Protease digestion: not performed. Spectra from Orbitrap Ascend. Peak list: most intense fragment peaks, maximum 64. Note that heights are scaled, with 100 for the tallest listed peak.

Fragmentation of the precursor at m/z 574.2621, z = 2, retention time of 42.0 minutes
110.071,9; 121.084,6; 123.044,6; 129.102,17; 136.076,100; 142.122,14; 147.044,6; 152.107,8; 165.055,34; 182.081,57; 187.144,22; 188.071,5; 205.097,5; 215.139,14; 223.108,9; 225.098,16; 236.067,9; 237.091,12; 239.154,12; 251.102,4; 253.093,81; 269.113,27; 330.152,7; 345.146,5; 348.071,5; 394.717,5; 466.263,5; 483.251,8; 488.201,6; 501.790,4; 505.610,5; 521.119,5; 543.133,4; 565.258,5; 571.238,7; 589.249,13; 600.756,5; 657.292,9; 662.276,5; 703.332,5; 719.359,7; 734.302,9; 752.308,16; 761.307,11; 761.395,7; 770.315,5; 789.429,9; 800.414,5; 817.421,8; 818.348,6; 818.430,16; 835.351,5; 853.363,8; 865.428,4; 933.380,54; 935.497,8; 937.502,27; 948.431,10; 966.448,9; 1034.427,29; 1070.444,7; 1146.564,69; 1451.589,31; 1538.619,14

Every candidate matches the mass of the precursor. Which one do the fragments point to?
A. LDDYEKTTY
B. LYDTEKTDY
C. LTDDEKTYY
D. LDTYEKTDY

The answer is LTDDEKTYY, option C.

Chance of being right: 0.99
Assigned peaks: 136.076 immonium Y; 182.081 y1; 187.144 a2; 215.139 b2; 345.146 y2; 488.201 int. DDEK; 565.258 prec-H2O 2+; 703.332 y5; 818.348 y6; 933.380 y7; 948.431 b8-H2O; 966.448 b8; 1034.427 y8